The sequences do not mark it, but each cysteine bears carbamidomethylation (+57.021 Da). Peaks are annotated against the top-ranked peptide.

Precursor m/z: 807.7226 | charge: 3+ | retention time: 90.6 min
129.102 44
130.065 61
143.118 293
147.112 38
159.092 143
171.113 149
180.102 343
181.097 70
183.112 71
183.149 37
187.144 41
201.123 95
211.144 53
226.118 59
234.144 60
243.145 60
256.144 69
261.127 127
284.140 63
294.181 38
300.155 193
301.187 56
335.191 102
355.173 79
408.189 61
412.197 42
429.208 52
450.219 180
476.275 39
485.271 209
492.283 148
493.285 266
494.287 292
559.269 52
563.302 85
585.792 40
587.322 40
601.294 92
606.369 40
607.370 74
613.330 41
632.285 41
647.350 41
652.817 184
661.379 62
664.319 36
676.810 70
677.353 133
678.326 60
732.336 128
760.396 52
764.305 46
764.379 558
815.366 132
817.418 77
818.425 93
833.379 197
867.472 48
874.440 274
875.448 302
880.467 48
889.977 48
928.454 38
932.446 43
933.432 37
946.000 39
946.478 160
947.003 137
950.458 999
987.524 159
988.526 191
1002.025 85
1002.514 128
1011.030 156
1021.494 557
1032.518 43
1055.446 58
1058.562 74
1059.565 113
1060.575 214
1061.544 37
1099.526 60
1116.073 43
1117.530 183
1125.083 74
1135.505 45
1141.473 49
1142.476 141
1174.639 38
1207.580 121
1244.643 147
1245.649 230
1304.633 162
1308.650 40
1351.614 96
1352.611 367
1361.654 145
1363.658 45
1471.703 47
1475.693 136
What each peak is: 147.112 (y1 +K) | 234.144 (y2 +S) | 335.191 (y3 +T) | 450.219 (y4 +D) | 563.302 (y5 +I) | 677.353 (y6 +N) | 764.379 (y7 +S) | 950.458 (y8 +W) | 1021.494 (y9 +A) | 1207.580 (y10 +W) | 1304.633 (y11 +P) | 652.817 (y11^2) | 1361.654 (y12 +G) | 1475.693 (y13 +N) | 243.145 (b2 +NK) | 429.208 (b4 +GE) | 601.294 (b6 +TA) | 732.336 (b7 +M) | 833.379 (b8 +T) | 946.478 (b9 +I) | 1117.530 (b11 +NG) | 559.269 (b11^2) | 1471.703 (b14 +PWA) | 129.102 (y1-18) | 159.092 (y3-18^2) | 932.446 (y8-18) | 933.432 (y8-17) | 226.118 (b2-17) | 815.366 (b8-18) | 408.189 (b8-18^2) | 928.454 (b9-18) | 1099.526 (b11-18) | 256.144 (internal PW-28) | 284.140 (internal PW) | 412.197 (internal GPWA)
Candidates, best first: {"NKGETAMTINGPWAWSNIDTSK": 0.99}
Chemical formula: C105H161N29O35S
Theoretical neutral mass: 2420.1431 Da
Matched intensity: 43%
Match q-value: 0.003
From protein: Maltose/maltodextrin-binding periplasmic protein (malE, P0AEX9)
Observed mass: 2420.146 Da
Specificity: one end was not made by the enzyme
Order taken from the database: N1-K2, G3-E4, T5-A6

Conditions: The sample analysed here came from Homo sapiens. Sample details: material: recombinant DNMT3A1 (1-427) in complex with H3Kc36me2 nucleosomes; treatment: EDC/sulfo-NHS cross-linking; extract: gel bands above DNMT3A1 1-427, tryptic digest. Cleavage enzyme: trypsin. Spectra from Orbitrap Fusion Lumos.